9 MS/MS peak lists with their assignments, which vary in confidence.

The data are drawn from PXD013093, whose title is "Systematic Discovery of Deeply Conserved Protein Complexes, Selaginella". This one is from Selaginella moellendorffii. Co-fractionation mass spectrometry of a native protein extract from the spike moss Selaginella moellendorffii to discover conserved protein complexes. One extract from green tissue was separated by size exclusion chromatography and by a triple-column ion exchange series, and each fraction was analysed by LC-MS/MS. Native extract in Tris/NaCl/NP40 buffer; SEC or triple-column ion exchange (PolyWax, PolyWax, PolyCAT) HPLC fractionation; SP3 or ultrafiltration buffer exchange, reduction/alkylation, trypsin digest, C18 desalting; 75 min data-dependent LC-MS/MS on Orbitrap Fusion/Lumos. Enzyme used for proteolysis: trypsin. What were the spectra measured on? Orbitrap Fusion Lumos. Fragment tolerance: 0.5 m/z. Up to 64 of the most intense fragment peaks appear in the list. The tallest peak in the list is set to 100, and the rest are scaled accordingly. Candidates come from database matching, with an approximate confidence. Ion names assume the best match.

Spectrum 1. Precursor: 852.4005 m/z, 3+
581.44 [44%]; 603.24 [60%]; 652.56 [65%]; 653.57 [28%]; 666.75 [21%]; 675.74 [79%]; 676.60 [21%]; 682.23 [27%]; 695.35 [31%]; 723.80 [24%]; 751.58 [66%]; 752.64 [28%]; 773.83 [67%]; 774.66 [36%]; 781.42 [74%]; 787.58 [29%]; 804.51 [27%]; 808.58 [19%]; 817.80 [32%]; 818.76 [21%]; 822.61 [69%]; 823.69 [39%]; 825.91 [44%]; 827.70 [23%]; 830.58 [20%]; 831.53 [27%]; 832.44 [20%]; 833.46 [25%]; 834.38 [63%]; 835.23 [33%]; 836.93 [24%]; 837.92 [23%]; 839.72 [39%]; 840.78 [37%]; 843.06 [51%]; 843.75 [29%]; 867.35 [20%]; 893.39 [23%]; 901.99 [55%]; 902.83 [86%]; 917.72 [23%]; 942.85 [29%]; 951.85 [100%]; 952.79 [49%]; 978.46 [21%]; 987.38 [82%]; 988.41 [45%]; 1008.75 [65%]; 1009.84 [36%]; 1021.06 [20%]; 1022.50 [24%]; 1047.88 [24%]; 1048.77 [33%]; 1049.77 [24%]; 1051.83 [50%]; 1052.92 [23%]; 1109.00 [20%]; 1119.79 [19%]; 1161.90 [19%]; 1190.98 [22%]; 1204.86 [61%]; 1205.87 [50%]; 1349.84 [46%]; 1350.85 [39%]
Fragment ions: y4 581.44; y5 652.56; y6 751.58; y7 822.61; y8 1008.75; y10 1204.86; b13 1349.84; b13++ 675.74; b15++ 773.83; b17++ 901.99; b18++ 951.85; b19++ 987.38; b20++ 1051.83; b21++ 1109.00; b13-H2O++ 666.75; b18-H2O++ 942.85; y5 M+1 653.57; y6 M+1 752.64; y7 M+1 823.69; y8 M+1 1009.84; y10 M+1 1205.87; b13 M+1 1350.85
Potential peptides:
1) DVLSYHSGM(ox)GSQAPVWAVAENYR as its M+2 isotope, 0.95
2) DVLSYHSGM(ox)GSQ(deam)APVWAVAENYR as its M+1 isotope, 0.05
The 1 Da shift has two readings: isotope or deamidation.

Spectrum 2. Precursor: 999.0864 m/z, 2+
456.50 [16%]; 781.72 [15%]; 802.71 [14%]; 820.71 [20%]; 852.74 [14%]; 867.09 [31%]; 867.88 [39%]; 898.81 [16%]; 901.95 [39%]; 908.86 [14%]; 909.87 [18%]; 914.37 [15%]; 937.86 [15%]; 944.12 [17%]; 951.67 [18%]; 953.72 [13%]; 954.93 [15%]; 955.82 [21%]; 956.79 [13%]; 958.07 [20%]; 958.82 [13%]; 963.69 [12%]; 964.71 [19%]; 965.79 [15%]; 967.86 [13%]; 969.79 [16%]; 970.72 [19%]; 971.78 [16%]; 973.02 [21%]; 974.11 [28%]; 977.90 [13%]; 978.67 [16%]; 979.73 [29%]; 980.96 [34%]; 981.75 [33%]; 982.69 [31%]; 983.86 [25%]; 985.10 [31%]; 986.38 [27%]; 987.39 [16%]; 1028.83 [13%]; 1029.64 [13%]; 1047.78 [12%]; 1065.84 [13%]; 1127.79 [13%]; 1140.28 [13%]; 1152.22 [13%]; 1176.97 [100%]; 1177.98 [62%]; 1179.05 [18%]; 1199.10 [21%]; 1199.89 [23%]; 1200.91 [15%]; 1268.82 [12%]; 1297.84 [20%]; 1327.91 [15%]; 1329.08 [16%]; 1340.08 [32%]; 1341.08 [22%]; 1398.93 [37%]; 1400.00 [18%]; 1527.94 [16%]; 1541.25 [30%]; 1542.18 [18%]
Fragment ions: nothing assigned
Potential peptides: not identified

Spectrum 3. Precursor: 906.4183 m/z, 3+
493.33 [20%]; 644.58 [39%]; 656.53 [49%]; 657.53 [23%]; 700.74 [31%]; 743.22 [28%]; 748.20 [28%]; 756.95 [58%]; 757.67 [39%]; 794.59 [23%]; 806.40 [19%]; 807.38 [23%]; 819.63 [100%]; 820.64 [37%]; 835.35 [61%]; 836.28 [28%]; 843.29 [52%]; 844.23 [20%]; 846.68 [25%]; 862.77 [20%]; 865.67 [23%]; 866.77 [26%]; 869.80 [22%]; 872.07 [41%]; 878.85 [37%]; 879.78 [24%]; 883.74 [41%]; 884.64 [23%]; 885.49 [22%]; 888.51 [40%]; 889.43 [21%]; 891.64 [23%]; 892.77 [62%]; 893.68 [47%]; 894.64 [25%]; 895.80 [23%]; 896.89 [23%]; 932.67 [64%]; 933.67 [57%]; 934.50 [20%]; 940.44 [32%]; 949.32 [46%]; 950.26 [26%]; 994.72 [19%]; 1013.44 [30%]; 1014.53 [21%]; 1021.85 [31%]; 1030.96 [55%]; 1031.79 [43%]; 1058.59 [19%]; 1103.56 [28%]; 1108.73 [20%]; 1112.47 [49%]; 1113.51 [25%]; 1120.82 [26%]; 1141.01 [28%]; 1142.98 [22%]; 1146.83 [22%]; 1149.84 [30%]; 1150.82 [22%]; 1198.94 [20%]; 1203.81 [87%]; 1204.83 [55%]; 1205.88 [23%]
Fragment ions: y5 493.33; y6 656.53; y7 819.63; y8 932.67; y10 1146.83; y11 1203.81; y15++ 846.68; b7 794.59; b12++ 700.74; b13++ 756.95; b15++ 843.29; b16++ 892.77; b17++ 949.32; b18++ 1030.96; b19++ 1112.47; b20++ 1141.01; b13-H2O++ 748.20; y6 M+1 657.53; y7 M+1 820.64; y11 M+1 1204.83
Potential peptides:
1) VHEEEGITEDM(ox)LLGDVLYYGDSSK as its M+2 isotope, 0.99

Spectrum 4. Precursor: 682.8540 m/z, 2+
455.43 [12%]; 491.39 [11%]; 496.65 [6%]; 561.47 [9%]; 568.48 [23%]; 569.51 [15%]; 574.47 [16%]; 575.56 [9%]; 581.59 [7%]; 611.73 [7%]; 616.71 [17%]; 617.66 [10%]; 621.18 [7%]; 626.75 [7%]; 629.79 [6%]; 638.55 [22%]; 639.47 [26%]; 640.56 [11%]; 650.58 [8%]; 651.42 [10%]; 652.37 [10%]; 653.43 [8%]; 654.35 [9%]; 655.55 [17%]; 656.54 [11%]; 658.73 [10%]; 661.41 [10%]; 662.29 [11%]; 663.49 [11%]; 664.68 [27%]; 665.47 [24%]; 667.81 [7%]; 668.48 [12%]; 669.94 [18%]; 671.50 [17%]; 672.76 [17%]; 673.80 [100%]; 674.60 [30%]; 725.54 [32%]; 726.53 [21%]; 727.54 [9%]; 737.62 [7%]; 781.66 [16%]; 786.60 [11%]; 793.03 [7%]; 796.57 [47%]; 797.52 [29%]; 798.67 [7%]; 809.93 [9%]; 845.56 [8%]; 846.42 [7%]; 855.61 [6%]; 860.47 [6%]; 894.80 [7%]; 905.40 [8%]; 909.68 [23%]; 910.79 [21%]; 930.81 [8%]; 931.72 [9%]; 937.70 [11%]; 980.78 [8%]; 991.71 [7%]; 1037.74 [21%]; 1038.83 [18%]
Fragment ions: y5 491.39; y6 638.55; y7 725.54; y8 796.57; y9 909.68; y10 980.78; y11 1037.74; b6 455.43; b7 568.48; b8 639.47; b10-H2O 855.61; precursor-H2O++ 673.80; b8 M+1 640.56; y8 M+1 797.52
Potential peptides:
1) SPAAGAIASFGGTTR as its M+1 isotope, 0.99

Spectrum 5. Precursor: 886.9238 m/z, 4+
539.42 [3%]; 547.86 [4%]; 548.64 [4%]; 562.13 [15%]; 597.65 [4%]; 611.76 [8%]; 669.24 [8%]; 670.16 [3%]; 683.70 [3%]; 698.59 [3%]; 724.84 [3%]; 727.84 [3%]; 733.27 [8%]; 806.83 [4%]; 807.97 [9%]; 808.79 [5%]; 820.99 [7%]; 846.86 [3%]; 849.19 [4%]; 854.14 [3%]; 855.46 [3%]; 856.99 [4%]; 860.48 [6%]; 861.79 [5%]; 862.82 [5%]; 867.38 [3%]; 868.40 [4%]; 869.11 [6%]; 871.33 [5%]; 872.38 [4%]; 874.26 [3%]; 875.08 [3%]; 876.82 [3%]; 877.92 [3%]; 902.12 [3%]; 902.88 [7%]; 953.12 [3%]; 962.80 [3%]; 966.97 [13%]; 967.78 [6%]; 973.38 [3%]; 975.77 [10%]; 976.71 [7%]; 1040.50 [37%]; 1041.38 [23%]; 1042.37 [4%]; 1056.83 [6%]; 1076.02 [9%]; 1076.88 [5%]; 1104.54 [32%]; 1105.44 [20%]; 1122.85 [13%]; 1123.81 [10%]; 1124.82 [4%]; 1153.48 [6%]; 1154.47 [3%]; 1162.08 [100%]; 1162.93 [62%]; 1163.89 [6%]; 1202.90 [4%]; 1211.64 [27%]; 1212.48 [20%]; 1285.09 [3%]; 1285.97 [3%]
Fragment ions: y16++ 902.12; y22+++ 807.97; b10++ 562.13; b12++ 669.24; b14++ 733.27; b17++ 953.12
Potential peptides:
1) VALHGGYYN(deam)FVDGAFEYWTFGADGKPGEISKF as its M+1 isotope, 0.45

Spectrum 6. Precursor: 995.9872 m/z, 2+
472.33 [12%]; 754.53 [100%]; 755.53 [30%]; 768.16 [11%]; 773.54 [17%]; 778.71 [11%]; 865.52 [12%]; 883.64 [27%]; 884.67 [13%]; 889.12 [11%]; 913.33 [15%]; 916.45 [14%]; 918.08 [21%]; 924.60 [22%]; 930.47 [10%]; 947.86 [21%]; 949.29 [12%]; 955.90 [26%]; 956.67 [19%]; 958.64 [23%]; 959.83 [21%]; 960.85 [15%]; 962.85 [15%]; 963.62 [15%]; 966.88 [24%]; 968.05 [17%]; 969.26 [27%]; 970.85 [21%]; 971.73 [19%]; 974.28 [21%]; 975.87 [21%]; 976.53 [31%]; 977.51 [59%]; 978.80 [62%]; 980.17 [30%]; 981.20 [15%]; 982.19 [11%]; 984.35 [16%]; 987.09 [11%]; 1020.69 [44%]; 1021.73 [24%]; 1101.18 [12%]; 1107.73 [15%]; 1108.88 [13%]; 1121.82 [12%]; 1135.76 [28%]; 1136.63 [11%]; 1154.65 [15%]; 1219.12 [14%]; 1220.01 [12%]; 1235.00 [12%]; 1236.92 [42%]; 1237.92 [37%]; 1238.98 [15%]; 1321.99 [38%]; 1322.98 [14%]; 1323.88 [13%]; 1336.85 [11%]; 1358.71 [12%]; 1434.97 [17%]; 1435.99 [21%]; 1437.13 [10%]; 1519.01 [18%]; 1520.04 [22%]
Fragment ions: y4 472.33; y7 754.53; y8 883.64; y9 1020.69; y10 1135.76; y12 1321.99; y13 1434.97; b10 970.85; b11 1107.73; b12 1236.92; b15 1519.01; y7 M+1 755.53; y8 M+1 884.67; y9 M+1 1021.73; y10 M+1 1136.63; b12 M+1 1237.92; y12 M+1 1322.98
Potential peptides:
1) GGEALQLSVDHEPGQPAER as its M+1 isotope, 0.99

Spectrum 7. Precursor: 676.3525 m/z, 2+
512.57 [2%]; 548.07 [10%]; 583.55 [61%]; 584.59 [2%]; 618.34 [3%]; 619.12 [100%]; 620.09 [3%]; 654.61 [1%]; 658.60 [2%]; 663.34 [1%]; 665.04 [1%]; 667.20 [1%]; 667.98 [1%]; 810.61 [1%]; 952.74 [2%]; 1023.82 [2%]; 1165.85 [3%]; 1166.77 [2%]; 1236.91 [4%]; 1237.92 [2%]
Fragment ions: b7 810.61; b9 952.74; b10 1023.82; b11++ 548.07
Potential peptides:
1) PAWQEVVAAAAAAP, 0.85

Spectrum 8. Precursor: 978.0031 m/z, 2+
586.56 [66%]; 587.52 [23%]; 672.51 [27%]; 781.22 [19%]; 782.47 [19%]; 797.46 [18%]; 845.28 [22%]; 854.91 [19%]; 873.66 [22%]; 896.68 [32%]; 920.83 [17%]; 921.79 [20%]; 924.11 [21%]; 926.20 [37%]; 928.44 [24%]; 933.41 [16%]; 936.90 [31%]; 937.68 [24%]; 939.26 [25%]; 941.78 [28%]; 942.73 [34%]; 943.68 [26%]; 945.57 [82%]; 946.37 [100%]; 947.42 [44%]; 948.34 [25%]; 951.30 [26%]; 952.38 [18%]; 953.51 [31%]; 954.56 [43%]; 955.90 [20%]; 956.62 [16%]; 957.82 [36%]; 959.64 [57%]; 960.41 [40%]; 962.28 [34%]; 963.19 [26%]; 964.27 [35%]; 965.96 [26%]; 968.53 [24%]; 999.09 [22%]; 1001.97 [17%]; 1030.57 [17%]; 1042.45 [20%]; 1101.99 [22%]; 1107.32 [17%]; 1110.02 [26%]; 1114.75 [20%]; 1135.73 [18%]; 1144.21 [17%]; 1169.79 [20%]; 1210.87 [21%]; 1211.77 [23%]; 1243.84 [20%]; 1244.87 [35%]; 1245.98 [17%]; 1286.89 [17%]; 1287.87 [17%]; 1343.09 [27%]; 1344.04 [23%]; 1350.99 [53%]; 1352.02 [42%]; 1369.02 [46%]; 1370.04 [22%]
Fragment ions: y5 586.56; y8 873.66; y10 1114.75; y11 1243.84; y12 1343.09; y15++ 854.91; y16++ 928.44; b8 953.51; b12 1369.02; b12-H2O 1350.99; y5 M+1 587.52; y12 M+1 1344.04; b12-H2O M+1 1352.02; b12 M+1 1370.04
Potential peptides:
1) VM(ox)DHLVELQSSIPDLNK as its M+1 isotope, 0.98

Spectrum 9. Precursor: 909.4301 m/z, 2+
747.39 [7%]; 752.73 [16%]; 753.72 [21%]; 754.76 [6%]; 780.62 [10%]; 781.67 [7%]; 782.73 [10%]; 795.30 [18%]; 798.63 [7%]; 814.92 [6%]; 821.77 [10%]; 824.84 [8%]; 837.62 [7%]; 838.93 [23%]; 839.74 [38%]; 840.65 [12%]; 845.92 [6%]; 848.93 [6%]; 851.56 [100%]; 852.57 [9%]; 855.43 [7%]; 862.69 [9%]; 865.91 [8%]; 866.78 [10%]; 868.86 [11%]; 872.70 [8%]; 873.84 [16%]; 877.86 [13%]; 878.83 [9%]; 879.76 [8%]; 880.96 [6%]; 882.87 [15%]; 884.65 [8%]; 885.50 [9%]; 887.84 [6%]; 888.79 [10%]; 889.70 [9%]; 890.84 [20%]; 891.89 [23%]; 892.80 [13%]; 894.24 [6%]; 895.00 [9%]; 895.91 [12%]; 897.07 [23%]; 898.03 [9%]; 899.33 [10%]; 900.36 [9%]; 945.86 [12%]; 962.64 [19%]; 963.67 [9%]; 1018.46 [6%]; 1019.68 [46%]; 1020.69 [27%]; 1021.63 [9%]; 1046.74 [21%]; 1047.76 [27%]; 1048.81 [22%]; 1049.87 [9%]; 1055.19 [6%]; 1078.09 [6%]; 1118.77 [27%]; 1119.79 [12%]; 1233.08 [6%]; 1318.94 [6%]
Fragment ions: y8 962.64; y9 1019.68; y10 1118.77; y12 1318.94; b7 798.63; b8 855.43; b7-H2O 780.62; b8-H2O 837.62; y8 M+1 963.67; y9 M+1 1020.69; y10 M+1 1119.79
Potential peptides:
1) TSYFSIVGPQSDNVM(ox)R as its M+1 isotope, 0.55